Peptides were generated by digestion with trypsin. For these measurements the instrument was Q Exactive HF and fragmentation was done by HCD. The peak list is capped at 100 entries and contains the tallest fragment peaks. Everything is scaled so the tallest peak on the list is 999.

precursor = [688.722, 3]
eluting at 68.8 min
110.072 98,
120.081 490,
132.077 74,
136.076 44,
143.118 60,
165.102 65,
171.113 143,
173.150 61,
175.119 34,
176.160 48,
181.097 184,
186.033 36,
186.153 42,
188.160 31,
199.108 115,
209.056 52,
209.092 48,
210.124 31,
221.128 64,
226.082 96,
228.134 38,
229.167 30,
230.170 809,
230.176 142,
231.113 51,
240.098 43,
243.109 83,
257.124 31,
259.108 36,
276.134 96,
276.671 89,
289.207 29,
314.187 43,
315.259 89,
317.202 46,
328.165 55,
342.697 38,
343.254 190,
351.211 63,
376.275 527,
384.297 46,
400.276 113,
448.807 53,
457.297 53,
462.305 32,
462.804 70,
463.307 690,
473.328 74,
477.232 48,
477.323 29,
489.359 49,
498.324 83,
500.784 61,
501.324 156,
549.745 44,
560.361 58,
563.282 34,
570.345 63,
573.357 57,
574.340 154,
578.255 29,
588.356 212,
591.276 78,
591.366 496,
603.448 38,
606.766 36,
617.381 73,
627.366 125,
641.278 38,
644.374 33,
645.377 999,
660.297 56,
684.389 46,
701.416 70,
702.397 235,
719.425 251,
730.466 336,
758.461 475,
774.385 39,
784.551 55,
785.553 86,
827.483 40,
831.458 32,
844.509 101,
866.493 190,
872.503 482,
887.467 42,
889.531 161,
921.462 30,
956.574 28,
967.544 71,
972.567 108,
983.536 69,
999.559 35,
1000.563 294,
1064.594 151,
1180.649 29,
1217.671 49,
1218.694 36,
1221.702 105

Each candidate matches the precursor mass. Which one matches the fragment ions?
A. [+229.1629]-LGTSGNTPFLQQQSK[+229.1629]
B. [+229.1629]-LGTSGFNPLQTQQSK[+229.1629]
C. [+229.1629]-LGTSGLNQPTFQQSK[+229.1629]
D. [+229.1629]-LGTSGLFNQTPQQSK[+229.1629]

Candidate C. Matched b and y ion counts: 10 for A, 9 for B, 15 for C and 10 for D.

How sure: 99%
Fragment ions:
y1 +K[+229.1629] 376.275
y2 +S 463.307
y3 +Q 591.366
y4 +Q 719.425
y5 +F 866.493
y6 +T 967.544
y7 +P 1064.594
b1 +[+229.1629]-L 343.254
b2 +G 400.276
b3 +T 501.324
b4 +S 588.356
b5 +G 645.377
b6 +L 758.461
b7 +N 872.503
b8 +Q 1000.563
y3-H2O 573.357
y3-NH3 574.340
y4-H2O 701.416
y4-NH3 702.397
y4-H2O^2 351.211
b4-H2O 570.345
b5-H2O 627.366
b8-NH3 983.536
b10-H2O 1180.649
a1 315.259
a3 473.328
a4 560.361
a5 617.381
a6 730.466
a7 844.509
a8 972.567
internal GL-CO 143.118
internal GL 171.113
internal PT-H2O 181.097
internal PT 199.108
internal LN 228.134
internal NQ 243.109
internal QQ 257.124
internal FQ 276.134
imm F 120.081
whole tag 230.170